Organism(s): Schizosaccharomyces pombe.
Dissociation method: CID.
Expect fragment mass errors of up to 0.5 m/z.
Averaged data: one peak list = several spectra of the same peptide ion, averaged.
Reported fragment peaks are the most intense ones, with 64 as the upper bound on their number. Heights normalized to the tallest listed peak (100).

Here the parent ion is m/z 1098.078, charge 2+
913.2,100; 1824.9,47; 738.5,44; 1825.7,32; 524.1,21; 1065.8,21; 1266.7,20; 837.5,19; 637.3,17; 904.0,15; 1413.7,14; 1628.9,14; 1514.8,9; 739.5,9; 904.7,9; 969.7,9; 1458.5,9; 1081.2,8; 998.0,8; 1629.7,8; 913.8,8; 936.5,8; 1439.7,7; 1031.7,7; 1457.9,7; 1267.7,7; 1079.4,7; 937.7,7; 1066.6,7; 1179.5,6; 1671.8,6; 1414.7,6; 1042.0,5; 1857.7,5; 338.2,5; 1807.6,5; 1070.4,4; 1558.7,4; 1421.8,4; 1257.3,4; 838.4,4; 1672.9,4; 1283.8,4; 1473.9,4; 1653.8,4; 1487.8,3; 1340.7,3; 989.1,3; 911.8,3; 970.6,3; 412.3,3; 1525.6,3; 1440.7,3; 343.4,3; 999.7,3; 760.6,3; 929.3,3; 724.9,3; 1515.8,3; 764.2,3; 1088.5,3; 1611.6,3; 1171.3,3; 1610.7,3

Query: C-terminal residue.
Arginine [R].

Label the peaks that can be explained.
338.2: y2
524.1: y3
637.3: y4
738.5: y5
837.5: y6
936.5: y7
1065.8: y8
1179.5: y9
1266.7: y10
1413.7: y11
1514.8: y12
1628.9: y13
1824.9: y15
913.2: y15(2+)
969.7: y16(2+)
998.0: y17(2+)
1457.9: b14
1558.7: b15
1671.8: b16
1610.7: y13-18
904.0: y15-18(2+)
999.7: b10-17
1340.7: b13-18
1439.7: b14-18
1653.8: b16-18
343.4: a4
739.5: y5 isotope
838.4: y6 isotope
1267.7: y10 isotope
1414.7: y11 isotope
1515.8: y12 isotope
1611.6: y13-18 isotope
1672.9: b16 isotope

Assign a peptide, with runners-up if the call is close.
SIGIPVNTFSNEVVTLWYR (prob. 99%)